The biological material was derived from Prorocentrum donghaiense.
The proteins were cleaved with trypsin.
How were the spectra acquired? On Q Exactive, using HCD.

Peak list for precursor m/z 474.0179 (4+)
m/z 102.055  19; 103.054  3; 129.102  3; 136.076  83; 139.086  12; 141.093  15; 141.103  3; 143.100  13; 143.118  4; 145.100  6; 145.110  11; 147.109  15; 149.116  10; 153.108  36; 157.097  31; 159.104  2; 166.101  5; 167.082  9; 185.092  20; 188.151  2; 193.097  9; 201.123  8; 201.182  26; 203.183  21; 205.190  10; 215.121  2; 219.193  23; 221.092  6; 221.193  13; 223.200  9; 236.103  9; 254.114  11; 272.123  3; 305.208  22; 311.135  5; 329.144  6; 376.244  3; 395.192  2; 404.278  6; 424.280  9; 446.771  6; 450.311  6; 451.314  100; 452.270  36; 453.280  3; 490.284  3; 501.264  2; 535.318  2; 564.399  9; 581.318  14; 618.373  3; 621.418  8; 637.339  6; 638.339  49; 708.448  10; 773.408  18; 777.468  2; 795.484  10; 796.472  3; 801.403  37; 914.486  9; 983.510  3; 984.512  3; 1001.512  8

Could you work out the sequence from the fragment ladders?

Given a precursor m/z of 474.0179 and a charge of 4+, the neutral mass equals 1892.042 Da.

y series (read from the C-terminus; start 19.018, water plus a proton):
y1 451.314: +432.296 = K(+304.21)
y2 564.399: +113.085 = L/I
y3 621.418: +57.019 = G
y4 708.448: +87.030 = S
y5 795.484: +87.036 = S
Difference between MH+ and the last y ion: 1097.57 = a stretch that the mass alone does not identify

b ions: N-terminus first, starting mass one proton (1.007):
b2 581.318: +580.311 = a gap that could be E + F, after taking off the terminal +304.21
b3 638.339: +57.021 = G
b4 801.403: +163.064 = Y
b5 914.486: +113.083 = L/I
b6 1001.512: +87.026 = S

The complement of y 795.484 lies 97.06 from b 1001.512: P

Putting the steps together: <gap 580.311>GYLSPSSGLK(itraq8). This is not a full sequence. Mass does not tell L from I, so L stands for either.

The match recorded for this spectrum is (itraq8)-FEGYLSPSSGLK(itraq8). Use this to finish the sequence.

The gap of 580.311 is (itraq8)-FE, calculated 580.316.
The whole peptide comes to 1892.050 Da, against 1892.042 measured.

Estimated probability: 0.99
Fragment matches: y1 (451.31), y2 (564.40), y3 (621.42), y4 (708.45), y5 (795.48), y6++ (446.77), y7++ (490.28), b2 (581.32), b3 (638.34), b4 (801.40), b5 (914.49), b6 (1001.51), y5-H2O (777.47), b6-H2O (983.51), a1 (424.28), a4 (773.41), internal SP-CO (157.10), internal SP-H2O (167.08), internal SP (185.09), internal GY-CO (193.10), internal LS (201.12), internal GY (221.09), internal SPS (272.12), internal PSSG (329.14), Imm-E (102.06), Imm-Y (136.08), intact tag (305.21), b6-H2O isotope (984.51)